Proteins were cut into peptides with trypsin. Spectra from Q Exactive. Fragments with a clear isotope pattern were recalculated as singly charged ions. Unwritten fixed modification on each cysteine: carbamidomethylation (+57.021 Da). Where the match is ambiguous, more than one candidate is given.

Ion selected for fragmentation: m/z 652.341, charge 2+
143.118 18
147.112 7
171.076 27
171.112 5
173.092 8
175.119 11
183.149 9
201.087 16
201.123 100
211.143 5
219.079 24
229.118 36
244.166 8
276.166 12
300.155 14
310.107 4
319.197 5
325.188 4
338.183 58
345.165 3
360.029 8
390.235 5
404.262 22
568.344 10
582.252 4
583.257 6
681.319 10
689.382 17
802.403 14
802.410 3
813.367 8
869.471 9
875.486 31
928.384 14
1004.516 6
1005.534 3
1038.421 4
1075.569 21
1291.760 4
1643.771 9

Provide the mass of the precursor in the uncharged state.
The calculation (m/z − 1.00728) × 2 returns 1302.667 Da.

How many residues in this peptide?
Peptide length = 13 residues.

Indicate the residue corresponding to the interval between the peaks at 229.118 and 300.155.
The spacing of 71.037 matches alanine (A), whose residue mass is 71.037.

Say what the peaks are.
y_1	147.11
y_3	319.20
y_4	390.24
y_7	689.38
y_9	875.49
y_10	1004.52
y_11	1075.57
b_2	229.12
b_3	300.16
a_2	201.12
AT internal	173.09
AE internal	201.09

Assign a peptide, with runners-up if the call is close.
DIAESVDLAAATK
Probability correct: 99%
Next best: -

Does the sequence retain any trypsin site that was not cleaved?
Zero missed sites.

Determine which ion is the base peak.
m/z 201.123 is labelled a_2, which refers to the first 2 residues (DI), charge 1+, minus CO.

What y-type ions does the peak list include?
y1, y3, y4, y7, y9, y10 and y11.